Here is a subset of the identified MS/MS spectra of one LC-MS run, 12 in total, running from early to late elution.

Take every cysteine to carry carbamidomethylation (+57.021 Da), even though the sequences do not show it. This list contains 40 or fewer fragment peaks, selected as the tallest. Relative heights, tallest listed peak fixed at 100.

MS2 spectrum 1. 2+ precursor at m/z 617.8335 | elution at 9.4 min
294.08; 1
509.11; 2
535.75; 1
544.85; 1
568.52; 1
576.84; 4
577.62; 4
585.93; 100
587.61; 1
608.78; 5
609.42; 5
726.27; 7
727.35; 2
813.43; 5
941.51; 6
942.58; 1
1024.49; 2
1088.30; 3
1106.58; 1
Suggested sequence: RISQQLSQM(ox)K
How sure: good, 90%
Next best: none
Modified residues: oxidation on M9 | Precursor mass error: +2.0 ppm | Neutral mass: 1233.652 Da
Ion assignments: 294.08 [y2], 509.11 [y4], 608.78 [p-H2O(2+)], 726.27 [b6], 727.35 [b6 iso1], 813.43 [b7], 941.51 [b8], 942.58 [b8 iso1], 1088.30 [b9]

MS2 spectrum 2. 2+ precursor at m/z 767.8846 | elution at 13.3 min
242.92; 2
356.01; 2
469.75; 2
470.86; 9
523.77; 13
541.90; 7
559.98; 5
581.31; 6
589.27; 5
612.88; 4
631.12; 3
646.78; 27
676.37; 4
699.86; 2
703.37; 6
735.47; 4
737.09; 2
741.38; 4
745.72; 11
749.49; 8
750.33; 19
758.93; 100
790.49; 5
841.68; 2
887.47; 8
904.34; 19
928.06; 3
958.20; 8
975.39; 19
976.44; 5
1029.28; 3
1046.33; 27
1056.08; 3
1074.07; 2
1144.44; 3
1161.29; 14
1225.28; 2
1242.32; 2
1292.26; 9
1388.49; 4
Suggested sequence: EIMDAANNSGASVKK
How sure: firm, 99%
Next best: none
Modified residues: none | Precursor mass error: +5.8 ppm | Neutral mass: 1533.755 Da
Ion assignments: 242.92 [b2], 356.01 [b3-H2O], 470.86 [b4-H2O], 523.77 [y11(2+)], 541.90 [b5-H2O], 559.98 [b5], 581.31 [y12(2+)], 589.27 [y6], 631.12 [b6], 646.78 [y13(2+)], 676.37 [y7], 703.37 [y14(2+)], 758.93 [p-H2O(2+)], 790.49 [y8], 904.34 [y9], 975.39 [y10], 976.44 [y10 iso1], 1029.28 [y11-NH3], 1046.33 [y11], 1161.29 [b12], 1242.32 [b13-H2O], 1292.26 [y13]

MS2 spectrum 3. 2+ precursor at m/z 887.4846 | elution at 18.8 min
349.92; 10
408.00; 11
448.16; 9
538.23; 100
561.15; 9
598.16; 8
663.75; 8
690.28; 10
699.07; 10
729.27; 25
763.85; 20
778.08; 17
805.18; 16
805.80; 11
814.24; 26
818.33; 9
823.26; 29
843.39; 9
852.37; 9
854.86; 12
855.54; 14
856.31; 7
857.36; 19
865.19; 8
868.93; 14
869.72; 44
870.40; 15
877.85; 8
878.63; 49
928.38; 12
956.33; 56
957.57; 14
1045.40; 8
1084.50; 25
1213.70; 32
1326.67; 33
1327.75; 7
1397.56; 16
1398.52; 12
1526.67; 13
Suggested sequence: VGTVTRDQVKEIAETK
How sure: good, 90%
Next best: none
Modified residues: none | Precursor mass error: -4.8 ppm | Neutral mass: 1772.955 Da
Ion assignments: 448.16 [y4], 561.15 [y5], 663.75 [b12(2+)], 690.28 [y6], 729.27 [b7], 763.85 [b14(2+)], 818.33 [y7], 857.36 [b8], 878.63 [p-H2O(2+)], 928.38 [a9], 956.33 [b9], 1045.40 [y9], 1084.50 [b10], 1213.70 [b11], 1326.67 [b12], 1327.75 [b12 iso1], 1397.56 [b13], 1398.52 [b13 iso1], 1526.67 [b14]

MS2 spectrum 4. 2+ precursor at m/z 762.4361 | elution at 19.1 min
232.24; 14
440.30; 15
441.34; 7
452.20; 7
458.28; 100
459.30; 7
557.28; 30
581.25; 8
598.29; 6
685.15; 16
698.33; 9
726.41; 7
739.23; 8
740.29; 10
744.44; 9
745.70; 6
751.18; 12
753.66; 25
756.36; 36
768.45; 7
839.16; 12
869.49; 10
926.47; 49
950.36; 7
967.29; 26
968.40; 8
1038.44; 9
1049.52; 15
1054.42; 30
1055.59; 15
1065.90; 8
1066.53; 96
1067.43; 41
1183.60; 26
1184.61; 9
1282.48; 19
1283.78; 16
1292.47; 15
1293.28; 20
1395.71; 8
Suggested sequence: KIVEQGIAQVPEGR
How sure: firm, 99%
Next best: none
Modified residues: none | Precursor mass error: +7.2 ppm | Neutral mass: 1522.858 Da
Ion assignments: 232.24 [y2], 440.30 [y4-H2O], 452.20 [b4-H2O], 458.28 [y4], 459.30 [y4 iso1], 557.28 [y5], 581.25 [b5-NH3], 598.29 [b5], 685.15 [y6], 698.33 [y13(2+)], 739.23 [y7-NH3], 753.66 [p-H2O(2+)], 756.36 [y7], 768.45 [b7], 869.49 [y8], 926.47 [y9], 950.36 [b9-NH3], 967.29 [b9], 968.40 [b9 iso1], 1049.52 [b10-NH3], 1054.42 [y10], 1055.59 [y10 iso1], 1066.53 [b10], 1067.43 [b10 iso1], 1183.60 [y11], 1184.61 [y11 iso1], 1282.48 [y12], 1292.47 [b12], 1395.71 [y13]

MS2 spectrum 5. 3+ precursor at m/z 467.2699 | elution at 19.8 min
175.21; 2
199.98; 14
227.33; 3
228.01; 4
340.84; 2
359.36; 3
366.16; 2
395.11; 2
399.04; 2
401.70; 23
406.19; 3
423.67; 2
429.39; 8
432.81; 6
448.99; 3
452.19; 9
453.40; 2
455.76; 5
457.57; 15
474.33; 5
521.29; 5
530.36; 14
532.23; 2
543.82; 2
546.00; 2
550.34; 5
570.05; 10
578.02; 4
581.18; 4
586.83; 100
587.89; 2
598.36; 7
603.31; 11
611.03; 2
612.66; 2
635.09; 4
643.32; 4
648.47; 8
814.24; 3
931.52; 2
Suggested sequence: NIIKEAKEDALR
How sure: firm, 99%
Next best: none
Modified residues: none | Precursor mass error: +3.4 ppm | Neutral mass: 1398.788 Da
Ion assignments: 175.21 [y1], 199.98 [a2], 228.01 [b2], 359.36 [y3], 366.16 [y6(2+)], 401.70 [y7(2+)], 452.19 [b4-NH3], 457.57 [y8-H2O(2+) or y8-NH3(2+)], 474.33 [y4], 530.36 [y9(2+)], 586.83 [y10(2+)], 598.36 [b5], 603.31 [y5], 643.32 [y11(2+)], 931.52 [y8]

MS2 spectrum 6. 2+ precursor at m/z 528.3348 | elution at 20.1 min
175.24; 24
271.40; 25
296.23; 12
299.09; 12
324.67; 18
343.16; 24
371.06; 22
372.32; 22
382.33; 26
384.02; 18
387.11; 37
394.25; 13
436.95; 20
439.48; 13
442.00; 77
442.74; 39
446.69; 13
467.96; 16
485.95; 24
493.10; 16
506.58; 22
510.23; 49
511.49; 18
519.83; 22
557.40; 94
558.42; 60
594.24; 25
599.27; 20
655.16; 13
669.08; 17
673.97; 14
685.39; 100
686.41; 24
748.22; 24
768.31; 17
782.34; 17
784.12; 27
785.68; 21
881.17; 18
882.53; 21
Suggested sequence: GDVVKAVIVR
How sure: firm, 99%
Next best: none
Modified residues: none | Precursor mass error: +4.9 ppm | Neutral mass: 1054.655 Da
Ion assignments: 175.24 [y1], 343.16 [a4 or y6(2+)], 371.06 [b4], 387.11 [y3], 442.00 [y8(2+)], 557.40 [y5], 685.39 [y6], 686.41 [y6 iso1], 782.34 [b8]

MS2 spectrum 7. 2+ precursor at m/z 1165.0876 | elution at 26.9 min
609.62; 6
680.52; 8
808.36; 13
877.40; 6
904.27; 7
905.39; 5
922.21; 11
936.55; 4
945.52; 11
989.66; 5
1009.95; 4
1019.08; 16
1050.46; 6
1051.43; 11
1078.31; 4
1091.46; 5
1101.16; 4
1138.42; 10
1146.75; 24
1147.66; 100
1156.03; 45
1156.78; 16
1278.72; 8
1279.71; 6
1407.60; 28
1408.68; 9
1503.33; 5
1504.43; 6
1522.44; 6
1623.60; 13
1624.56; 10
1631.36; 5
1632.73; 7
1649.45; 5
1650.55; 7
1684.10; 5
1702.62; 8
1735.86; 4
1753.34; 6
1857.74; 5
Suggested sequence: EYFHETDEDINKKAHAILR
How sure: firm, 99%
Next best: none
Modified residues: none | Precursor mass error: +4.6 ppm | Neutral mass: 2328.161 Da
Ion assignments: 680.52 [y6], 808.36 [y7], 904.27 [b7-H2O], 922.21 [b7], 936.55 [y8], 945.52 [y16(2+)], 1009.95 [y17-H2O(2+)], 1019.08 [y17(2+)], 1050.46 [y9], 1051.43 [b8], 1091.46 [y18-H2O(2+)], 1138.42 [a9], 1156.03 [p-H2O(2+)], 1156.78 [p-NH3(2+)], 1278.72 [y11], 1279.71 [y11 iso1], 1407.60 [y12], 1408.68 [y12 iso1], 1503.33 [b12-H2O], 1504.43 [b12-NH3], 1623.60 [y14], 1624.56 [y14 iso1], 1632.73 [b13-NH3], 1649.45 [b13], 1702.62 [b14-H2O], 1735.86 [y15-NH3], 1857.74 [b15]

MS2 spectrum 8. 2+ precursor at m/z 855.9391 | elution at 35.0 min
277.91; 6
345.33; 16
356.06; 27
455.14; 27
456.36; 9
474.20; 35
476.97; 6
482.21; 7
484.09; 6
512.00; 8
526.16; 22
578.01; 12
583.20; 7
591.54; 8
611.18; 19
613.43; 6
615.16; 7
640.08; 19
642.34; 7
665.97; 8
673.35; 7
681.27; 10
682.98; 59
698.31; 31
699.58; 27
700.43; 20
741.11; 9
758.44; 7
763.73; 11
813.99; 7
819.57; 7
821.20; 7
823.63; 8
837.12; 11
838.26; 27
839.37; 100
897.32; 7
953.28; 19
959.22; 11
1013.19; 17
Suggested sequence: ALVNNM(ox)VVGVSEGFMK
How sure: good, 90%
Next best: none
Modified residues: oxidation on M6 | Precursor mass error: +9.1 ppm | Neutral mass: 1709.864 Da
Ion assignments: 277.91 [y2], 482.21 [y4], 484.09 [a5], 512.00 [b5], 611.18 [y5], 642.34 [b6-NH3], 681.27 [y6-NH3], 698.31 [y6], 741.11 [b7-NH3], 758.44 [b7], 763.73 [y14(2+)], 837.12 [y8-NH3], 839.37 [b8-H2O], 897.32 [b9-NH3], 953.28 [y9], 1013.19 [b10]

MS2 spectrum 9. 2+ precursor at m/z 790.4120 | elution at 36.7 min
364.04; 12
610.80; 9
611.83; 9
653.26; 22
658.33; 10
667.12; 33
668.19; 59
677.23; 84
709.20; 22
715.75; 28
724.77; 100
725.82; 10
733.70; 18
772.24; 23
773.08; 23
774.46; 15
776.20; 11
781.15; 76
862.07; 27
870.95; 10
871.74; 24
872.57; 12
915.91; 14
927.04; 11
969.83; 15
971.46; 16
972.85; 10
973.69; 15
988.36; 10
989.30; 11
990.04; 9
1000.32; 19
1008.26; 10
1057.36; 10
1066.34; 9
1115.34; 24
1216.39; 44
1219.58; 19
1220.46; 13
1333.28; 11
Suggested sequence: LLHTEDYKGYLDL
How sure: firm, 99%
Next best: none
Modified residues: none | Precursor mass error: +10.4 ppm | Neutral mass: 1578.809 Da
Ion assignments: 364.04 [b3], 610.80 [b10(2+)], 667.12 [b11(2+)], 668.19 [y11-H2O(2+)], 677.23 [y11(2+)], 709.20 [b6], 724.77 [b12(2+) or y12-H2O(2+)], 733.70 [y12(2+)], 781.15 [p-H2O(2+)], 1000.32 [b8], 1057.36 [b9], 1115.34 [y9], 1216.39 [y10], 1220.46 [b10]

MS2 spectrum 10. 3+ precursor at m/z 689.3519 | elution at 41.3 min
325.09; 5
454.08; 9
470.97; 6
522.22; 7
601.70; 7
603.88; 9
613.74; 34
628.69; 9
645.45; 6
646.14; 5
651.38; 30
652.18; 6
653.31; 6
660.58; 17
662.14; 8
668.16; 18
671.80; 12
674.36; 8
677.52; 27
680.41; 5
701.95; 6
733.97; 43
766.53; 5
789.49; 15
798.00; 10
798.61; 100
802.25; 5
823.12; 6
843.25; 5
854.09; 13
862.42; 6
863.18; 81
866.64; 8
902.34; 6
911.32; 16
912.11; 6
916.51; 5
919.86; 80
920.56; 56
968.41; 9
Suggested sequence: GGLNEEM(ox)LYQIGEALEKR
How sure: good, 90%
Next best: none
Modified residues: oxidation on M7 | Precursor mass error: +9.1 ppm | Neutral mass: 2065.034 Da
Ion assignments: 325.09 [b4-NH3], 454.08 [b5-NH3], 522.22 [y9(2+)], 603.88 [y10(2+)], 613.74 [y15(3+)], 651.38 [y11-H2O(2+) or y16(3+)], 660.58 [y11(2+)], 733.97 [y12(2+)], 789.49 [y13-H2O(2+)], 798.61 [y13(2+)], 802.25 [y7], 854.09 [y14-H2O(2+)], 863.18 [y14(2+)], 919.86 [y15(2+)]

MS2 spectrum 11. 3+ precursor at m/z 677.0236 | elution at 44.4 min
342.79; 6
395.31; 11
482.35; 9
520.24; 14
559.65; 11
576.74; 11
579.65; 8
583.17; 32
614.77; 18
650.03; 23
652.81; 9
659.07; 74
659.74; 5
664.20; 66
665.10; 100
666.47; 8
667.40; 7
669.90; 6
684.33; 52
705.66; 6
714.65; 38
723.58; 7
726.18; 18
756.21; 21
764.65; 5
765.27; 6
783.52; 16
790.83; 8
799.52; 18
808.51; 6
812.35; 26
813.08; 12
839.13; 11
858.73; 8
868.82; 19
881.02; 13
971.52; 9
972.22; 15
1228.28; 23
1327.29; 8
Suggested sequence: EYIGDLWIKQVTTSYGR
How sure: firm, 99%
Next best: none
Modified residues: none | Precursor mass error: +8.5 ppm | Neutral mass: 2028.049 Da
Ion assignments: 342.79 [y6(2+)], 395.31 [y3], 482.35 [y4], 520.24 [y9(2+)], 559.65 [b9(2+)], 576.74 [y10(2+)], 579.65 [y15(3+)], 583.17 [y5], 614.77 [b10-H2O(2+)], 666.47 [y6-H2O], 669.90 [y11(2+)], 684.33 [y6], 783.52 [y7], 812.35 [y14(2+)], 868.82 [y15(2+)]

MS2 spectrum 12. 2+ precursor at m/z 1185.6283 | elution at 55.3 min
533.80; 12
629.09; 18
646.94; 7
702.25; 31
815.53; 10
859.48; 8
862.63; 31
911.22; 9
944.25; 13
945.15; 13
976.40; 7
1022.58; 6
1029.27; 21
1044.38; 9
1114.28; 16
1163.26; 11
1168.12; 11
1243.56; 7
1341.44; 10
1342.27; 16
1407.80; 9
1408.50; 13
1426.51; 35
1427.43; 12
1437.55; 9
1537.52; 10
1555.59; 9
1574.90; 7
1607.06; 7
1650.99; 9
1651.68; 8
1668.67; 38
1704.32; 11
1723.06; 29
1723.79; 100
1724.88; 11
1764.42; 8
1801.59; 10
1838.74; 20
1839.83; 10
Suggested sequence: GTFIIDPDGIVQAVEINADGIGR
How sure: good, 90%
Next best: none
Modified residues: none | Precursor mass error: +8.2 ppm | Neutral mass: 2369.242 Da
Ion assignments: 629.09 [b6-H2O], 646.94 [b6], 702.25 [y7], 815.53 [y8], 859.48 [b8], 862.63 [y17(2+)], 944.25 [y9], 976.40 [y19(2+)], 1029.27 [b10], 1114.28 [y11], 1341.44 [y13], 1408.50 [b14-H2O], 1426.51 [b14], 1427.43 [b14 iso1], 1437.55 [y14-NH3], 1537.52 [b15-H2O], 1555.59 [b15], 1651.68 [b16-NH3], 1668.67 [b16], 1723.79 [y17], 1724.88 [y17 iso1], 1838.74 [y18], 1839.83 [y18 iso1]

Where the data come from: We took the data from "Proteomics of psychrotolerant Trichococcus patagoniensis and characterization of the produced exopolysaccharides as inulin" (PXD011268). Sample source (organism): Trichococcus patagoniensis. The sample: strain: DSM 18806T; material: cells; treatment: growth at 0 °C; extract: French press lysate, in-gel tryptic digest; fraction: gel slice d. Protease: trypsin. Spectra were recorded on LTQ Orbitrap using CID fragmentation. MS2 resolution: low (0.5 m/z tolerance).